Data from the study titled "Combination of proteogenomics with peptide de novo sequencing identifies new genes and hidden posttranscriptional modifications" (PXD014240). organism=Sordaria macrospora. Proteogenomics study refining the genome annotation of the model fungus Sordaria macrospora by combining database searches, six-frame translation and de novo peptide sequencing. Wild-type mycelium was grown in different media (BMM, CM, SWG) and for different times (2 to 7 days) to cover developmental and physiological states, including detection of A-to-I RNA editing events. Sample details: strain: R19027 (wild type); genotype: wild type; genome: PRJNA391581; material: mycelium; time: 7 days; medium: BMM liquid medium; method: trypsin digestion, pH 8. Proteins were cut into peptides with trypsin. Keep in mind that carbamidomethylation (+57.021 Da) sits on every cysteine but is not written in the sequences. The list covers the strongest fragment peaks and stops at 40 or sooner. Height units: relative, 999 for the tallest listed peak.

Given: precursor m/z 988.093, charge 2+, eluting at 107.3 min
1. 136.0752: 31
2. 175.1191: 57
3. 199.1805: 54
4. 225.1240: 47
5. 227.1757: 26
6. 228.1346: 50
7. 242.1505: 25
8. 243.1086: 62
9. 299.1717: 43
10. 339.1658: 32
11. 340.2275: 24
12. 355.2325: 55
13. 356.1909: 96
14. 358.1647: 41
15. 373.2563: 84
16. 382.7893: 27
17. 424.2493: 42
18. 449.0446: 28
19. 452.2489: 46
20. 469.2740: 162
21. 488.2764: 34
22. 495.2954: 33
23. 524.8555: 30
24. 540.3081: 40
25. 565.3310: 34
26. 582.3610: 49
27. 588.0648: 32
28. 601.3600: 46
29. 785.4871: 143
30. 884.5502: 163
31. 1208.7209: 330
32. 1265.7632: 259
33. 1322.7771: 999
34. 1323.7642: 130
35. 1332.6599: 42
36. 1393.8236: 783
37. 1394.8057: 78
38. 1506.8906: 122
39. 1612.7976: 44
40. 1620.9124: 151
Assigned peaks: 175.12 (y1+ +R), 373.26 (y3+ +VV), 488.28 (y4+ +D), 601.36 (y5+ +L), 785.49 (y7+ +AL), 884.55 (y8+ +V), 1208.72 (y11+ +PNI), 1265.76 (y12+ +G), 1322.78 (y13+ +G), 1393.82 (y14+ +A), 1506.89 (y15+ +L), 1620.91 (y16+ +N), 227.18 (b2+ +IL), 355.23 (b3+ +Q), 469.27 (b4+ +N), 582.36 (b5+ +L), 452.25 (b4-NH3+), 565.33 (b5-NH3+), 199.18 (a2+), 228.13 (int. NL), 242.15 (int. LQ), 243.11 (int. QN), 299.17 (int. NLA), 356.19 (int. LQN)
Suggested sequence: ILQNLAGGPNIVALLDVVR - high
Chemical formula: C89H155N25O25
Theoretical neutral mass: 1974.1626 Da
Backbone bonds with an ion: 13 of 18
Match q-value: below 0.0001
Species: Sordaria macrospora
Order not fixed by the main ion series: P9-I11, A13-L14